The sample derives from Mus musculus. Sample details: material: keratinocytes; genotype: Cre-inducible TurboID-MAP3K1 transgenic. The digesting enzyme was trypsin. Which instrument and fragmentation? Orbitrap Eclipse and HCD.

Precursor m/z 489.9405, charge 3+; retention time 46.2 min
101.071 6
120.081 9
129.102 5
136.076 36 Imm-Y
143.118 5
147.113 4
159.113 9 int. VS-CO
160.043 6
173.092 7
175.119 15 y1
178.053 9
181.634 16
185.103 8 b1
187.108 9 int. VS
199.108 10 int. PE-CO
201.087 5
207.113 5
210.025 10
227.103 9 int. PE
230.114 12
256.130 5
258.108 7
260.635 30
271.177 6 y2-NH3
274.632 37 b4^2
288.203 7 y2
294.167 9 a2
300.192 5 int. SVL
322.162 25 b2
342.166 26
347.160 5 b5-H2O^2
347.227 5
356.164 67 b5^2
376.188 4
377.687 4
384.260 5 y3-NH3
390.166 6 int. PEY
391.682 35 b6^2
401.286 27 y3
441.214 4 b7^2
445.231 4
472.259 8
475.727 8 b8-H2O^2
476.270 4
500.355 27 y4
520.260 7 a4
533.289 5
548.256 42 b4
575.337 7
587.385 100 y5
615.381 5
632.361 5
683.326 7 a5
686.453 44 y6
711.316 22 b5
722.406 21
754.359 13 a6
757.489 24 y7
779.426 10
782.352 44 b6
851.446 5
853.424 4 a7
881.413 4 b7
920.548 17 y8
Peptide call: [Formyl]-RHPEYAVSVLLR
Confidence in the match: 90%
Not ruled out: none
Formula: C66H106N20O18
Calculated monoisotopic mass: 1466.7994 Da
Mass error: +0.2 ppm
Share of listed intensity explained: 73%
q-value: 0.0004
Source protein: Albumin (ALB, P02769)
Residues: 360-371
Precursor neutral mass: 1466.800 Da